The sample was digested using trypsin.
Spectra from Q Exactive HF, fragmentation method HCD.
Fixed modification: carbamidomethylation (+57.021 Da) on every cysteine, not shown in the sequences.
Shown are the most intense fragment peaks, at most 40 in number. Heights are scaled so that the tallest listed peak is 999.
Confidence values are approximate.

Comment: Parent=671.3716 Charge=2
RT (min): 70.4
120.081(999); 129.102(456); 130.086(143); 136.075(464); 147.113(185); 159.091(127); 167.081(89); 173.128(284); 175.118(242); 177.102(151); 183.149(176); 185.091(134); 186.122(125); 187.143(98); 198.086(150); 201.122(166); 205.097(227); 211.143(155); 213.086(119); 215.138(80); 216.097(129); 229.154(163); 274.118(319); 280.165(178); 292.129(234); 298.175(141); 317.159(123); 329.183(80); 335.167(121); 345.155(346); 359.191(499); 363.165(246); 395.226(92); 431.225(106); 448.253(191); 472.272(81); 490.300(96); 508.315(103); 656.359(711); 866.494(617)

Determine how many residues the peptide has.
Residues: 13.

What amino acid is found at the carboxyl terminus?
K, lysine.

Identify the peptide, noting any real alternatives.
  FGSAIPIPSLPDK 0.99

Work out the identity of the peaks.
y1 147.11; y3 359.19; y4 472.27; y6 656.36; y8 866.49; b2 205.10; b3 292.13; b4 363.17; y1-18 129.10; y1-17 130.09; b3-18 274.12; b4-18 345.16; a2 177.10; a4 335.17; internal PS-18 167.08; internal SL-28 173.13; internal IP-28 183.15; internal PS 185.09; internal GSA-18 198.09; internal SL 201.12; internal IP 211.14; internal PD 213.09; internal GSA 216.10; internal IPS-18 280.17; internal IPS 298.18; internal GSAI 329.18; internal PIPS 395.23; internal PIPSL 508.32; immonium F 120.08

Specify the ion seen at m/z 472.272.
At m/z 472.272: y4, corresponding to the last 4 residues (LPDK), charge 1+.